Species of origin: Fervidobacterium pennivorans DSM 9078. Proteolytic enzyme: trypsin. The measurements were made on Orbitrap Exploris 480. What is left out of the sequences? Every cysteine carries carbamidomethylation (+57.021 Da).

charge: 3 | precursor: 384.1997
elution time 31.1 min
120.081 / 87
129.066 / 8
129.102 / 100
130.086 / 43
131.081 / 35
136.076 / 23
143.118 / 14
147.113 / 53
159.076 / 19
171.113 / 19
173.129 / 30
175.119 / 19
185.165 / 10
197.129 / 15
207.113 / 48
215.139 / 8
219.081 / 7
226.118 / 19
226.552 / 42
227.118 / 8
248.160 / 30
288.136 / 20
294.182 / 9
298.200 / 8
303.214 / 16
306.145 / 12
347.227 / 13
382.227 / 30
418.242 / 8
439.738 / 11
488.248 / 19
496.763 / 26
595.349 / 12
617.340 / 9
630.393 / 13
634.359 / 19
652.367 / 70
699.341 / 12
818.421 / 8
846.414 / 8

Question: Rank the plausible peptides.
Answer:
- GTNDLREAFK (prob. 0.99)

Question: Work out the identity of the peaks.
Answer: immonium F 120.081; y1-18 129.102; y1-17 130.086; a2 131.081; y1 147.113; b2 159.076; y2 294.182; y6^2+ 382.227; y7^2+ 439.738; y8-17^2+ 488.248; y8^2+ 496.763